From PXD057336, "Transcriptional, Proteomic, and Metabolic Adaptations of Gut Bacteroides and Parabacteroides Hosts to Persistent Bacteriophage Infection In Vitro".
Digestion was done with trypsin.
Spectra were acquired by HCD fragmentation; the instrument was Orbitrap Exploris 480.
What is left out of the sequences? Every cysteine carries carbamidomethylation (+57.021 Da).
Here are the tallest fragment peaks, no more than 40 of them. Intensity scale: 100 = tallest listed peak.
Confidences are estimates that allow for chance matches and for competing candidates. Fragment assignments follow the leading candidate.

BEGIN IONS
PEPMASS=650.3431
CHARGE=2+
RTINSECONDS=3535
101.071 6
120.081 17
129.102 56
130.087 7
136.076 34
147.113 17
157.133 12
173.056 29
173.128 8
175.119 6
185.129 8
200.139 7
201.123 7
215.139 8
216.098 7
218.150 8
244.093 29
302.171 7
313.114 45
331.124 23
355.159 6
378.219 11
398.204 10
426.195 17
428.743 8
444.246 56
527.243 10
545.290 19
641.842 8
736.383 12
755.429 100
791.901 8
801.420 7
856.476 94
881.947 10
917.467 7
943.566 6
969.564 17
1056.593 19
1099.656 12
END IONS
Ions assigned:
y1: 147.113
y4: 444.246
y5: 545.290
y7: 755.429
y7^2+: 378.219
y8: 856.476
y8^2+: 428.743
y9: 969.564
y10: 1056.593
b2: 173.056
b3: 244.093
b4: 331.124
y1-H2O: 129.102
y1-NH3: 130.087
b4-H2O: 313.114
b5-H2O: 426.195
b6-H2O: 527.243
a3: 216.098
internal SI-CO: 173.128
internal SI: 201.123
internal IT: 215.139
internal SIT: 302.171
Shortlist:
1) DGASITPITPAEK: fairly high, 95%
Modifications: none
Chemical formula: C56H94N14O21
Monoisotopic mass: 1298.6718 Da
Share of listed intensity explained: 76%
Neutral mass: 1298.672 Da